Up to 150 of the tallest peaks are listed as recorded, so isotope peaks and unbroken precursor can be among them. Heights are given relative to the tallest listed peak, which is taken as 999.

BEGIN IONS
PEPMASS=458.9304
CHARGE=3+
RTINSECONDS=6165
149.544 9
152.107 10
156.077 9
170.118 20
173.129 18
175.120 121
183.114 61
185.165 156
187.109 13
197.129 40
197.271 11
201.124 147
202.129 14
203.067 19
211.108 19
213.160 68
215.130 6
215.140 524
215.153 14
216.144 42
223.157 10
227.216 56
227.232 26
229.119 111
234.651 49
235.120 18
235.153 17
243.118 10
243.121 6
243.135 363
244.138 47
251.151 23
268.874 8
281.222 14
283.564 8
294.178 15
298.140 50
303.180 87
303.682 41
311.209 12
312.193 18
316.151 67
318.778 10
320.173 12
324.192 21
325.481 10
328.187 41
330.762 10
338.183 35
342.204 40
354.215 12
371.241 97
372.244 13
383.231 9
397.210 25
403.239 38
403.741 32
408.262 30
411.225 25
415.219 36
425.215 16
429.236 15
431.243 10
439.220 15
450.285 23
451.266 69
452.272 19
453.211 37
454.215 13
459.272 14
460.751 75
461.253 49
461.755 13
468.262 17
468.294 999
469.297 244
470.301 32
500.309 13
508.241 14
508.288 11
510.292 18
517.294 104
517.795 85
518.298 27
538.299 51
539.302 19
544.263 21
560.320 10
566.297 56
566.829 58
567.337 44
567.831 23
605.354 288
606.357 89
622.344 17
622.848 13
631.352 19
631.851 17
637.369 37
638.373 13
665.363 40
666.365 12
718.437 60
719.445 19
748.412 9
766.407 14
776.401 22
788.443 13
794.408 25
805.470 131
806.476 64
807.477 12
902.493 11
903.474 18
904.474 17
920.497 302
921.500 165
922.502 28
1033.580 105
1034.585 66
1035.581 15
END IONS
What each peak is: y1 = 175.12; y3 = 371.24; y4 = 468.29; y4++ = 234.65; y5 = 605.35; y5++ = 303.18; y6 = 718.44; y7 = 805.47; y7++ = 403.24; y8 = 920.50; y8++ = 460.75; y9 = 1033.58; y9++ = 517.29; y10++ = 566.83; y11++ = 631.35; b2 = 243.14; b3 = 342.20; y3-NH3 = 354.22; y4-H2O = 450.29; y4-NH3 = 451.27; y7-NH3 = 788.44; y8-H2O = 902.49; y8-NH3 = 903.47; y9-H2O++ = 508.29; y11-H2O++ = 622.34; b3-H2O = 324.19; a2 = 215.14; SL-CO internal = 173.13; SL-H2O internal = 183.11; VL-CO internal = 185.17; PV internal = 197.13; SL internal = 201.12; DS internal = 203.07; EV-H2O internal = 211.11; VL internal = 213.16; LH-CO internal = 223.16; EV internal = 229.12; HP internal = 235.12; LH internal = 251.15; LDS-H2O internal = 298.14; LDS internal = 316.15; SLH-H2O internal = 320.17; VLD internal = 328.19; SLH internal = 338.18; VLDS internal = 415.22; LDSL internal = 429.24; HPPV internal = 431.24; DSLH internal = 453.21; SL internal isotope = 202.13; a2 isotope = 216.14; y4++ isotope = 235.15; b2 isotope = 244.14; y5++ isotope = 303.68; y3 isotope = 372.24; y7++ isotope = 403.74; y4-NH3 isotope = 452.27; DSLH internal isotope = 454.22; y8++ isotope = 461.25; y8++ 2nd isotope = 461.76; y4 isotope = 469.30; y4 2nd isotope = 470.30; y9++ isotope = 517.80; y9++ 2nd isotope = 518.30; y5 isotope = 606.36; y11-H2O++ isotope = 622.85; y11++ isotope = 631.85; y6 isotope = 719.45; y7 isotope = 806.48; y7 2nd isotope = 807.48; y8-NH3 isotope = 904.47; y8 isotope = 921.50; y8 2nd isotope = 922.50; y9 isotope = 1034.59; y9 2nd isotope = 1035.58
Match: LEVLDSLHPPVR
Certainty: high
Alternative assignments: none
Precursor mass error: +1.9 ppm
Matched intensity: 87%
Bonds covered: 10 of 11
Observed mass: 1373.769 Da
Order not fixed by the main ion series: P10-V11

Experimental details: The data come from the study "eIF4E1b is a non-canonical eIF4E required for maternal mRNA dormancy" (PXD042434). The biological material was derived from Danio rerio. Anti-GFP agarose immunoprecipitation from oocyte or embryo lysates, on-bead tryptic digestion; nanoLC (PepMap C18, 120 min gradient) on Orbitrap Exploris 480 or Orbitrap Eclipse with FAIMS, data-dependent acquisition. Proteins were cut into peptides with trypsin. MS2 fragmentation method: HCD.